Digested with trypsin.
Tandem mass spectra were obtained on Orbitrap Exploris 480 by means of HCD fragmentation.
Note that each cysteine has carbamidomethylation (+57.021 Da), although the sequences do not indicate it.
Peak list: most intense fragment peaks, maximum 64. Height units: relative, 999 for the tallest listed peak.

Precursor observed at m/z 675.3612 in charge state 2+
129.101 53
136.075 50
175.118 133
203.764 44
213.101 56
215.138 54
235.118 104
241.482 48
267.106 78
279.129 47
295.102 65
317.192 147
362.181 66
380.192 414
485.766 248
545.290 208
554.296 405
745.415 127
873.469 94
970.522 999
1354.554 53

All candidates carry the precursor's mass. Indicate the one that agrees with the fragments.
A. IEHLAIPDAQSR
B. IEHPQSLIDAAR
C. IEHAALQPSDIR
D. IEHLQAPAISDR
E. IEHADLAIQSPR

Which one? B, IEHPQSLIDAAR. For the b and y ions, the match counts are 5 for A, 8 for B, 5 for C, 5 for D and 5 for E.

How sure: 0.99
Fragment ions:
- y1, 175.118
- a2, 215.138
- int. HP, 235.118
- int. EH, 267.106
- y3, 317.192
- b3-18, 362.181
- b3, 380.192
- y9(2+), 485.766
- y10-18(2+), 545.290
- y10(2+), 554.296
- y7, 745.415
- y8, 873.469
- y9, 970.522